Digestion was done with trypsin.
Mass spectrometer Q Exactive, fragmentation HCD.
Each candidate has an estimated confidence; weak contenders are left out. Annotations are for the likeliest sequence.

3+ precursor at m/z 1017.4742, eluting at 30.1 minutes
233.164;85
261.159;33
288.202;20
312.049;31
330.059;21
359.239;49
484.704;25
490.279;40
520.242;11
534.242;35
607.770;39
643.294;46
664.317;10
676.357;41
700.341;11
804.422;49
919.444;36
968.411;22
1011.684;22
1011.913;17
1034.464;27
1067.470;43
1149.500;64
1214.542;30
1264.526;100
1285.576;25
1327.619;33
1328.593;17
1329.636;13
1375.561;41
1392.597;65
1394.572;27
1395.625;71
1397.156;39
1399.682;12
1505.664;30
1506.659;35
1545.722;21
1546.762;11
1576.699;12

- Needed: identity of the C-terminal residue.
  R (arginine).

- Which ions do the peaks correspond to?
  - 288.202: y2
- 359.239: y3
- 490.279: y4
- 676.357: y5
- 804.422: y6
- 919.444: y7
- 1034.464: y8
- 1149.500: y9
- 1264.526: y10
- 1392.597: y11
- 1505.664: y12
- 1576.699: y13
- 1395.625: y24++
- 261.159: b2
- 1327.619: b12
- 664.317: b12++
- 1545.722: b14
- 1375.561: y11-NH3
- 233.164: a2
- 1506.659: y12 iso1

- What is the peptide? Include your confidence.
  FLPDSDRPNEGVFALQDDDDQWMALR, very high, 99%

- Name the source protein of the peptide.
  Histidine--tRNA ligase (hisS, Q9A2P3), residues 66 to 91.